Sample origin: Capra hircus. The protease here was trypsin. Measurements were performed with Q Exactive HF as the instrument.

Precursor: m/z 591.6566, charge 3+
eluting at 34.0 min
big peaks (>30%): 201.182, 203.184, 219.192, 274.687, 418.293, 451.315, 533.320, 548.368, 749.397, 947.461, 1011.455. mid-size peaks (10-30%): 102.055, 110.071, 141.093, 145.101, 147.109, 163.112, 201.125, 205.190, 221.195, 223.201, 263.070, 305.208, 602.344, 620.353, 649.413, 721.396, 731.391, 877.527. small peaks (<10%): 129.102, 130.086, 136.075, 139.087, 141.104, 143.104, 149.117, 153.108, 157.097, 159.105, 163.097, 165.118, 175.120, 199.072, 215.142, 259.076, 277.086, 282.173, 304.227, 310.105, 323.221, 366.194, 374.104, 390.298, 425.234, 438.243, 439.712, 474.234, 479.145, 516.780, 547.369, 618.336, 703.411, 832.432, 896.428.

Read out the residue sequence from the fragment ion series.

From precursor m/z 591.6566 and charge 3+, the neutral mass comes to 1771.948 Da.

The y series is read from the C-terminus and starts from water plus a proton (19.018):
y1 451.315: +432.297 = K(+304.21)
y2 548.368: +97.053 = P
y3 649.413: +101.045 = T
y5 877.527: +228.114 = possibly D + L/I, or E + V (order not shown)
From the final y ion to the full peptide (MH+): 895.43 = a gap (residues unknown)

Take a proton (1.007) as the start and read the b series from the N-terminus:
b1 418.293: +417.286 = L/I with the terminal +304.21
b2 533.320: +115.027 = D
b3 620.353: +87.033 = S
b4 749.397: +129.044 = E
b5 896.428: +147.031 = M(+15.99)
b6 1011.455: +115.027 = D

From b 1011.455, y 649.413 and the neutral mass: 113.09 = L/I

The matching peptide is (+304.21)-LDSEM(+15.99)DITPK(+304.21); 1771.949 Da is its calculated mass. Note that the steps do not separate L from I.

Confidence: 0.99
Assigned peaks: 451.315 y_1, 548.368 y_2, 274.687 y_2++, 649.413 y_3, 877.527 y_5, 418.293 b_1, 533.320 b_2, 620.353 b_3, 749.397 b_4, 896.428 b_5, 1011.455 b_6, 602.344 b_3-H2O, 832.432 b_5-CH4SO, 947.461 b_6-CH4SO, 390.298 a_1, 721.396 a_4, 259.076 internal EM(+15.99)-H2O, 263.070 internal M(+15.99)D, 277.086 internal EM(+15.99), 102.055 imm. E, 305.208 tag ion